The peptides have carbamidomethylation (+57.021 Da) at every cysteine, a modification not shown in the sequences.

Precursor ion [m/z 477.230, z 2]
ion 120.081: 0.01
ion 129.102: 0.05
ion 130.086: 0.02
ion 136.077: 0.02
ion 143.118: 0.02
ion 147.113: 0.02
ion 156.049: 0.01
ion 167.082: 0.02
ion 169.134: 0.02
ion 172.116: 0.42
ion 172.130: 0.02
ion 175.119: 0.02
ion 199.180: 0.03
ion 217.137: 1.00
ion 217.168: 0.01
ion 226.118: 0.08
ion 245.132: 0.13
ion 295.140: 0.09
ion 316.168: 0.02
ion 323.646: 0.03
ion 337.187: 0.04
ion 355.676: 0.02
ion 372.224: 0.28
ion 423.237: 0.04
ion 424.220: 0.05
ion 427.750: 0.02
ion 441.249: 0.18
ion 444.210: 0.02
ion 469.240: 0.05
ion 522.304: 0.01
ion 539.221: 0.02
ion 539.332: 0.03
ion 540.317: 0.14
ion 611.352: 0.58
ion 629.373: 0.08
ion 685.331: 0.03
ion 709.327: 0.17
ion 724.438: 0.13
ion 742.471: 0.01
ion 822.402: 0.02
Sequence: MIAVS(+79.97)PQK
Probability: 99%
Modified residues: phosphorylation on S5; Molecular formula: C38H69N10O14PS; Monoisotopic mass: 952.4453 Da; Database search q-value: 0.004; Cleavage: one end was not made by the enzyme; Order not fixed by the main ion series: P6-Q7
Peak labels:
m/z 129.102: y1-H2O
m/z 130.086: y1-NH3
m/z 147.113: y1
m/z 217.137: a2
m/z 226.118: int PQ
m/z 245.132: b2
m/z 316.168: b3
m/z 372.224: y3
m/z 441.249: y4-H3PO4
m/z 539.221: y4
m/z 540.317: y5-H3PO4
m/z 611.352: y6-H3PO4
m/z 709.327: y6
m/z 724.438: y7-H3PO4
m/z 822.402: y7

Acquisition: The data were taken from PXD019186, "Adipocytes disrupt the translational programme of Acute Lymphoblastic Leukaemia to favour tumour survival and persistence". Derived from Homo sapiens. Recorded for this sample: strain: Nalm-6; material: leukaemia cells isolated from co-culture; health: acute lymphoblastic leukaemia; medium: RPMI 1640 with 10% FBS; extract: phosphopeptides (TiO2 enrichment). Proteins were subjected to digestion with trypsin. Run on Q Exactive, fragmented with HCD.